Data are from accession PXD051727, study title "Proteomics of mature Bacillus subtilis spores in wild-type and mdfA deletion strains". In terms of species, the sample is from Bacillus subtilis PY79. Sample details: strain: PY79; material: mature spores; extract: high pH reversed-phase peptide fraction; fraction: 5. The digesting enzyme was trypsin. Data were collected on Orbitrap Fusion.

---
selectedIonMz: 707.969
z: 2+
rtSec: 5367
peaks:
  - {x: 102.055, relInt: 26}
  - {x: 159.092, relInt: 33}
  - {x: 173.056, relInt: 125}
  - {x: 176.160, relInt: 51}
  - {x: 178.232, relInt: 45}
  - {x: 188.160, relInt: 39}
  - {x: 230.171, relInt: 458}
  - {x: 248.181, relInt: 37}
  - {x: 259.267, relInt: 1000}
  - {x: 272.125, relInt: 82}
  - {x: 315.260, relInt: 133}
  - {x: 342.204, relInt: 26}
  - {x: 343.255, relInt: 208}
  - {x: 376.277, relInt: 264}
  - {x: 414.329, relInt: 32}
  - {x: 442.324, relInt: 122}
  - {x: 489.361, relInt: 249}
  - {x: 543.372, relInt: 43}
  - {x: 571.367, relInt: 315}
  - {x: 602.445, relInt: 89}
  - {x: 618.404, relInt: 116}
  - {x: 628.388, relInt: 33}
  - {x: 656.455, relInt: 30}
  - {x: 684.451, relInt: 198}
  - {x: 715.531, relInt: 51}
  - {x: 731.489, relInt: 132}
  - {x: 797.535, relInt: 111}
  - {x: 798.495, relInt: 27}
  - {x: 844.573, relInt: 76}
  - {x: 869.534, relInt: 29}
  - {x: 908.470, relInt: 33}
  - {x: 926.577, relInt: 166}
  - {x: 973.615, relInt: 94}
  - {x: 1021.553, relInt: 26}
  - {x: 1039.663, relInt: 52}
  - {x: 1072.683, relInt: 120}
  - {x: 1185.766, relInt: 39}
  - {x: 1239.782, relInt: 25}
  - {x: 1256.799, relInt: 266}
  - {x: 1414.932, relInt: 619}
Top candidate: (+229.16)-LVEIIELK(+229.16), confident
PTMs: a TMT 6/10/11-plex tag on the N-terminus and a TMT 6/10/11-plex tag on K8
Formula: C61[13C]8H121N11[15N]2O17
Explained intensity: 64%
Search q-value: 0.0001
Taxon: Bacillus subtilis
Stretches of unproven order: none
Peak labels: 102.055 imm E | 230.171 intact tag | 315.260 a1 | 342.204 internal VEI | 343.255 b1 | 376.277 y1 | 414.329 a2 | 442.324 b2 | 489.361 y2 | 543.372 a3 | 571.367 b3 | 618.404 y3 | 656.455 a4 | 684.451 b4 | 731.489 y4 | 797.535 b5 | 844.573 y5 | 926.577 b6 | 973.615 y6 | 1039.663 b7 | 1072.683 y7 | 1414.932 parent